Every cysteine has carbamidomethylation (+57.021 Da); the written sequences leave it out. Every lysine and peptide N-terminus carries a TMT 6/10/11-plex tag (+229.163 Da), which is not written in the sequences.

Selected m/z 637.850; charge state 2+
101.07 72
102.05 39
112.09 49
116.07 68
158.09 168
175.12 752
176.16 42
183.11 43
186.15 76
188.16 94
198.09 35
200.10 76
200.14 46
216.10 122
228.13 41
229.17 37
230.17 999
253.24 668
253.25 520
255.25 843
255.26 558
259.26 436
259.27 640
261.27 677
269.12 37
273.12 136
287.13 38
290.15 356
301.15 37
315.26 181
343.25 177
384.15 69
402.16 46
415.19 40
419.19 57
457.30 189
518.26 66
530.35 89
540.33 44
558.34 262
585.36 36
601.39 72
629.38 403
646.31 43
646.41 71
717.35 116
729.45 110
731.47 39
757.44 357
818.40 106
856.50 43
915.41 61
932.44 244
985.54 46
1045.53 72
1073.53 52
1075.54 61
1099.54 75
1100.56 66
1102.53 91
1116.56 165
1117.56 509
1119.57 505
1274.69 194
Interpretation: LNTAQVEDR
Assignment confidence: almost certain
Modified residues: only the fixed ones
Chemical formula: C50[13C]4H92N15[15N]O19
Theoretical neutral mass: 1273.6829 Da
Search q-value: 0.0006
Organism: Mytilus galloprovincialis
Peak identities: 175.12 [y1], 290.15 [y2], 419.19 [y3], 518.26 [y4], 646.31 [y5], 717.35 [y6], 818.40 [y7], 932.44 [y8], 343.25 [b1], 457.30 [b2], 558.34 [b3], 629.38 [b4], 757.44 [b5], 856.50 [b6], 985.54 [b7], 158.09 [y1-NH3], 273.12 [y2-NH3], 402.16 [y3-NH3], 915.41 [y8-NH3], 540.33 [b3-H2O], 315.26 [a1], 530.35 [a3], 601.39 [a4], 729.45 [a5], 1274.69 [p], 269.12 [internal NTA-H2O], 287.13 [internal NTA], 301.15 [internal TAQ], 415.19 [internal NTAQ], 101.07 [imm Q], 102.05 [imm E], 112.09 [imm R-NH3], 230.17 [tag ion]

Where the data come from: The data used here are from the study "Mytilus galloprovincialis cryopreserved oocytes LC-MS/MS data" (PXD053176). The origin of the sample is Mytilus galloprovincialis. Recorded for this sample: material: oocytes; multiplexed conditions: seawater control, DMSO 1.5 M, ethylene glycol 1.5 M, each cryoprotectant with flash freezing or monitored slow freezing; fraction: 2. The proteins were cleaved with trypsin. Instrument | LTQ Orbitrap Elite.